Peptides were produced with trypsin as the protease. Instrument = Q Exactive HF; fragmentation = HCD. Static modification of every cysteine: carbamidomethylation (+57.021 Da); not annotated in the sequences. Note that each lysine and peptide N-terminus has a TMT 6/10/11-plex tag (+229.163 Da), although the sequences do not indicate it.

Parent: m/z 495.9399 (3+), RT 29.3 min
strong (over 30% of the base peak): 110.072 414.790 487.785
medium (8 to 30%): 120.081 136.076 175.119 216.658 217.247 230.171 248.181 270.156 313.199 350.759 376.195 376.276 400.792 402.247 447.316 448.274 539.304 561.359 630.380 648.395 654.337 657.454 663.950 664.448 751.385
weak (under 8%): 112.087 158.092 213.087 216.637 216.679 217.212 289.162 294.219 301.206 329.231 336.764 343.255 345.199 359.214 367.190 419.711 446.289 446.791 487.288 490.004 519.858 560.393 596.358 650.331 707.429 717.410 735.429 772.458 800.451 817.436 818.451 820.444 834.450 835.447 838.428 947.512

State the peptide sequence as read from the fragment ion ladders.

With m/z 495.9399 and charge 3+, the precursor has a neutral mass of 1484.798 Da.

Beginning at water plus a proton (19.018), read the y ions from the C-terminus:
y1 175.119: +156.101 = R
y2 289.162: +114.043 = N
y3 402.247: +113.085 = L/I
y4 539.304: +137.057 = H
y5 654.337: +115.033 = D
y6 751.385: +97.048 = P
y7 838.428: +87.043 = S
Interval from the last y ion to the full peptide (MH+): 647.38 = a gap, not read here

With a proton (1.007) as the starting point, the b ladder from the N-terminus reads:
b1 301.206: +300.199 = A with the terminal +229.16
b2 448.274: +147.068 = F
b3 561.359: +113.085 = L/I
b4 648.395: +87.036 = S
b5 735.429: +87.034 = S
b7 947.512: +212.083 = tentatively D + P, order unknown

Match: AFLSSPDHLNR, calculated mass 1484.794 Da. Caveat: nothing in these steps tells L from I.

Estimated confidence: 99%
Matched peaks:
Imm-H 110.07
Imm-R-NH3 112.09
Imm-F 120.08
y1-NH3 158.09
y1 175.12
intact tag 230.17
y4++ 270.16
y2 289.16
b1 301.21
y6-H2O++ 367.19
y6++ 376.20
y3 402.25
y7++ 419.71
b2 448.27
y4 539.30
b3 561.36
b4-H2O 630.38
b4 648.40
y5 654.34
a5 707.43
b5-H2O 717.41
b5 735.43
y6 751.39
y7 838.43
b7 947.51